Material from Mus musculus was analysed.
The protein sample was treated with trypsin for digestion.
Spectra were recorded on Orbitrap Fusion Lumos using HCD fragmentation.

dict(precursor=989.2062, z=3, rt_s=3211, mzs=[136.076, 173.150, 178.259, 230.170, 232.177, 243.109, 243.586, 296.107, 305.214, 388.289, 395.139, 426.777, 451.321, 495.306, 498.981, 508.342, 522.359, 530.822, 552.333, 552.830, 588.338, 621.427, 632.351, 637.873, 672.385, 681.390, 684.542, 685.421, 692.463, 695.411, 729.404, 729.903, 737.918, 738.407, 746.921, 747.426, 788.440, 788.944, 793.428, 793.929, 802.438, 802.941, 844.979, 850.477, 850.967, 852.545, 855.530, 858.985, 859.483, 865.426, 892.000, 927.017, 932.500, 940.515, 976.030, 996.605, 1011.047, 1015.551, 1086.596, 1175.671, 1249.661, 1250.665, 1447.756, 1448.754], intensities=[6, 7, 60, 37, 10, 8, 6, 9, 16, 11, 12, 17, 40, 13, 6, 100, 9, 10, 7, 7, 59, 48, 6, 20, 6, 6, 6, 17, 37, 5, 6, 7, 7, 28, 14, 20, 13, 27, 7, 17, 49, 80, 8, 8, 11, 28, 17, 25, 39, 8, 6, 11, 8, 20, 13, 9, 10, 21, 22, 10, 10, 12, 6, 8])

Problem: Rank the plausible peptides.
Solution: [TMTpro]-K[TMTpro]DHADVSNQLYAC[Carbamidomethyl]YAIGK[TMTpro] (0.99)

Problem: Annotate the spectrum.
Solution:
- y2, 508.342
- b9 2+ isotope, 802.941
- b5 2+, 588.338
- b9 2+, 802.438
- y3, 621.427
- y1, 451.321
- b10 2+ isotope, 859.483
- y4, 692.463
- b2, 852.545
- b8 2+, 738.407
- b10 2+, 858.985
- y7, 1086.596
- y6, 1015.551
- b11 2+, 940.515
- b6 2+, 637.873
- b9-NH3 2+, 793.929
- b2 2+, 426.777
- y5, 855.530
- intact tag, 305.214
- b3 2+, 495.306
- b12 2+, 976.030
- int. YAC[Carbamidomethyl], 395.139
- y8 isotope, 1250.665
- y8, 1249.661
- b5, 1175.671
- b4 2+, 530.822
- b10-NH3 2+, 850.477
- int. NQ, 243.109
- b8-NH3 2+, 729.903
- b9-H2O 2+, 793.428
- b7-H2O 2+, 672.385
- b8-H2O 2+, 729.404
- imm(Y), 136.076
- b7 2+, 681.390

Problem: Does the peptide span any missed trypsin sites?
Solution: 1 missed: after K1.